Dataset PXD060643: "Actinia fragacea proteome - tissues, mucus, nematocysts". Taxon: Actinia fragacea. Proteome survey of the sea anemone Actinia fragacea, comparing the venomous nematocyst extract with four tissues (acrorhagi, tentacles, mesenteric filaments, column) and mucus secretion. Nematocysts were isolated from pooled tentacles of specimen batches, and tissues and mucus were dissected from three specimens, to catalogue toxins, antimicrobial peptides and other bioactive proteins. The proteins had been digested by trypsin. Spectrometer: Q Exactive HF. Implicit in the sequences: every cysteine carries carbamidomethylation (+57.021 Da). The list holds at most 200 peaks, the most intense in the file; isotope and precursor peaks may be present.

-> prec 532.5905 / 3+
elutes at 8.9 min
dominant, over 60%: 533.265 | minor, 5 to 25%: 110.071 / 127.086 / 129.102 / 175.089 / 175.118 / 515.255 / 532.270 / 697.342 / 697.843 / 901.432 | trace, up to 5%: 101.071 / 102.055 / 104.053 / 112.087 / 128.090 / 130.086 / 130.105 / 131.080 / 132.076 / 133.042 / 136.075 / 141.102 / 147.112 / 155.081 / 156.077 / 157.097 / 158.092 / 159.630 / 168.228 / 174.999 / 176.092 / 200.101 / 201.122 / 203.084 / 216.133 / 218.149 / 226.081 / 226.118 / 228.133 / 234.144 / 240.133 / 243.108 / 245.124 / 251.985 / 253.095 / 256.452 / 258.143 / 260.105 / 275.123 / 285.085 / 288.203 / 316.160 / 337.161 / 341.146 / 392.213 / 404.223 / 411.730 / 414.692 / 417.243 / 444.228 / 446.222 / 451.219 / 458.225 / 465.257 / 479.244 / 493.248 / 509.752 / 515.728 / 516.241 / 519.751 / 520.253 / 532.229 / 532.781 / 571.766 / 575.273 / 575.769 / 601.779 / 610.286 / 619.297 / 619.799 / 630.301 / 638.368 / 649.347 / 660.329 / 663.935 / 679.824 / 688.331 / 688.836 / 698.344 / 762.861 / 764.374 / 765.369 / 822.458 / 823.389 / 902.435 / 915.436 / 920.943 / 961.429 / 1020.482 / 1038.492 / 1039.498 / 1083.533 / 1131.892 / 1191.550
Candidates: {"AMGVAQHHDAVSGTSK": "99%"}
Molecular formula: C65H106N22O23S | Calculated mass: 1594.7522 Da | Bonds covered: 12 of 15 | Observed mass: 1594.750 Da
Peak annotations: y1 at 147.112, y2 at 234.144, y4 at 392.213, y5 at 479.244, y7 at 649.347, y8 at 764.374, y9 at 901.432, y9++ at 451.219, y10 at 1038.492, y10++ at 519.751, y12++ at 619.297, y13+++ at 446.222, y14++ at 697.342, y15++ at 762.861, b2 at 203.084, b3 at 260.105, y1-H2O at 129.102, y1-NH3 at 130.086, y2-H2O at 216.133, y10-H2O at 1020.482, y12-H2O++ at 610.286, y14-H2O++ at 688.331, a2 at 175.089, int. GV at 157.097, int. AQ at 200.101, int. GVA at 228.133, int. AVS-H2O at 240.133, int. HD at 253.095, int. AVS at 258.143, int. HH at 275.123, int. AQH at 337.161, imm. Q at 101.071, imm. M at 104.053, imm. H at 110.071, y1-H2O M+1 at 130.105, a2 M+1 at 176.092, y10++ M+1 at 520.253, y12++ M+1 at 619.799, y14-H2O++ M+1 at 688.836, y14++ M+1 at 697.843, y14++ M+2 at 698.344, y9 M+1 at 902.435, y10 M+1 at 1039.498